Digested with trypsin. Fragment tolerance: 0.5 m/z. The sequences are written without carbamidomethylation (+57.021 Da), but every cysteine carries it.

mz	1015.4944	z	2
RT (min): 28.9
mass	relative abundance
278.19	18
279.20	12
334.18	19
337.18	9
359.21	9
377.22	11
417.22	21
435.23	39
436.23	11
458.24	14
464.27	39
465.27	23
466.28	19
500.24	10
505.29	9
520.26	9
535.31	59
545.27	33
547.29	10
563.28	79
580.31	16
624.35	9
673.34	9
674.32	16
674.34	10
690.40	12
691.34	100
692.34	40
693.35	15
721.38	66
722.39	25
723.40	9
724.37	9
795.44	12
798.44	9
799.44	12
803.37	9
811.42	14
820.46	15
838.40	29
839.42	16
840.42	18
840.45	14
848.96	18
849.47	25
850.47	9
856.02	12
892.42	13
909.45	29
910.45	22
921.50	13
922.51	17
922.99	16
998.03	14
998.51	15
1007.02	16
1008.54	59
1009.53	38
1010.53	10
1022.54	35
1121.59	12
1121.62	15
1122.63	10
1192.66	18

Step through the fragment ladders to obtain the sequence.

The precursor appears at m/z 1015.4944 with charge 2+; its neutral mass is 2028.974 Da.

Start at 19.018 (water plus a proton) and follow the y series from the C-terminus:
y2 278.19: +259.17 = maybe C(+57.02) + V, or K/Q + M; order not shown
y3 464.27: +186.08 = W
y4 535.31: +71.04 = A
y5 721.38: +186.07 = W
y6 820.46: +99.08 = V
y7 921.50: +101.04 = T
y8 1008.54: +87.04 = S
y9 1121.62: +113.08 = L/I
y10 1192.66: +71.04 = A
From the final y ion to the whole peptide (MH+): 837.32 = a gap (residues unknown)

The b-ion series, read from the N-terminus, with a start of 1.007 (one proton):
b ion 334.18: +333.17 = maybe F + W, or M(+15.99) + W; order not shown
b ion 435.23: +101.05 = T
b ion 563.28: +128.05 = K/Q
b ion 691.34: +128.06 = K/Q
b ion 838.40: +147.06 = F
b ion 909.45: +71.05 = A
b ion 1022.54: +113.09 = L/I

Combined: [333.17 Da]T(K/Q)(K/Q)FALSTVWAW[259.17 Da]. These steps give only the mass of each gap. Each L may be isoleucine.

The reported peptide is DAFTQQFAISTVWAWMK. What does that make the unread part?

- DAF: calculated 333.132, observed 333.17
- MK: calculated 259.135, observed 259.17
Total: 2028.977 Da calculated, 2028.974 Da from the precursor.

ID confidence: high, 99%
Ion assignments: 278.19: y2, 334.18: b3, 417.22: b4-H2O, 435.23: b4, 436.23: b4 isotope, 464.27: y3, 535.31: y4, 545.27: b5-H2O, 563.28: b5, 673.34: b6-H2O, 674.32: b6-NH3, 691.34: b6, 692.34: b6 isotope, 721.38: y5, 722.39: y5 isotope, 798.44: y13 2+, 820.46: y6, 838.40: b7, 839.42: b7 isotope, 848.96: y14 2+, 892.42: b8-NH3, 909.45: b8, 910.45: b8 isotope, 921.50: y7, 922.51: y15 2+, 1008.54: y8, 1009.53: y8 isotope, 1022.54: b9, 1121.62: y9, 1122.63: y9 isotope, 1192.66: y10